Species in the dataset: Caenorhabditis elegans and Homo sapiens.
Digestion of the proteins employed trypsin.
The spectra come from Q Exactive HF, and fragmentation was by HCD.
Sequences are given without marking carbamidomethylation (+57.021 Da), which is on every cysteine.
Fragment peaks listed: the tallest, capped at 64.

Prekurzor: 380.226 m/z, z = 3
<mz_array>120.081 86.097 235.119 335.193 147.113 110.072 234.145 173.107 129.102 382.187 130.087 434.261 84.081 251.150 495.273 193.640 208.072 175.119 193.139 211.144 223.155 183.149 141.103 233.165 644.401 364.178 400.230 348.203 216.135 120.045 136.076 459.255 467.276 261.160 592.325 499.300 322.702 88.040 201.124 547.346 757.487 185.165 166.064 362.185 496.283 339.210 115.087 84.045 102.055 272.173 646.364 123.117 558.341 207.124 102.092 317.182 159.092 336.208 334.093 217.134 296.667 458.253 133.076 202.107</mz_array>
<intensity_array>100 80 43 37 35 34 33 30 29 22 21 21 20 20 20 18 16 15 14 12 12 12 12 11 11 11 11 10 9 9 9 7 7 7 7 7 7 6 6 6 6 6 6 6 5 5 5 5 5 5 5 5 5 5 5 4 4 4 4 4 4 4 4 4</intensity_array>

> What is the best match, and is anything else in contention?
FPHLPLVTSK (99%)

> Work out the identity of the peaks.
120.081 (imm(F)), 86.097 (imm(L/I)), 235.119 (internal PH), 335.193 (y3), 147.113 (y1), 110.072 (imm(H)), 234.145 (y2), 129.102 (y1-H2O), 382.187 (b3), 130.087 (y1-NH3), 434.261 (y4), 84.081 (imm(K-NH3)), 251.150 (internal HL), 495.273 (b4), 211.144 (internal LP), 223.155 (internal HL-CO), 183.149 (internal LP-CO), 644.401 (y6), 364.178 (b3-H2O), 348.203 (internal PHL), 216.135 (y2-H2O), 467.276 (a4), 592.325 (b5), 322.702 (y6++), 201.124 (internal VT), 547.346 (y5), 757.487 (y7), 558.341 (internal PHLPL), 207.124 (internal PH-CO), 317.182 (y3-H2O), 159.092 (y3-H2O++), 217.134 (a2), 296.667 (b5++)

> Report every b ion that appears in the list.
b3, b4 and b5.

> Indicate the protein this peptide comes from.
Nuclear RNAi defective-3 protein (nrde-3, Q21691, Caenorhabditis elegans), residues 474 to 483.

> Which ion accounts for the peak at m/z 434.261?
The peak at m/z 434.261 is assigned to y4, which represents the last 4 residues (VTSK), charge 1+.